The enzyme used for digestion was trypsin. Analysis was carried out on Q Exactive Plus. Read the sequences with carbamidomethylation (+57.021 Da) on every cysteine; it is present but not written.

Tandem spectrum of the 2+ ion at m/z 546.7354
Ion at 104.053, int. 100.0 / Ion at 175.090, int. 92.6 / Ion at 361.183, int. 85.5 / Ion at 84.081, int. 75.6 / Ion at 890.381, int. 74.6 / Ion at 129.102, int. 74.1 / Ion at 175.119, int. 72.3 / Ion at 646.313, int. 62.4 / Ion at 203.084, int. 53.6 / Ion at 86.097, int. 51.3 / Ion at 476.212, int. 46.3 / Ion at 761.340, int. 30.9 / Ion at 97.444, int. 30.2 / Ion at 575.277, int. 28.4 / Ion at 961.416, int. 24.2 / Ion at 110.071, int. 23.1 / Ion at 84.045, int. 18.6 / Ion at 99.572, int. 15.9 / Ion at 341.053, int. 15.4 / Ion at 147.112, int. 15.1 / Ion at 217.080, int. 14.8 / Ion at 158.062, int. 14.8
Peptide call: MAEDAVDGER
Conf.: very high
Lower-ranked matches: -
Mods: none
Share of listed intensity explained: 68%
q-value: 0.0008
Peptide ends: one end was not made by the enzyme
Order not shown by the fragments: G8-E9
Peak identities:
84.045: imm E-H2O
104.053: imm M
175.090: a2+
175.119: y1+
203.084: b2+
361.183: y3+
476.212: y4+
575.277: y5+
646.313: y6+
761.340: y7+
890.381: y8+
961.416: y9+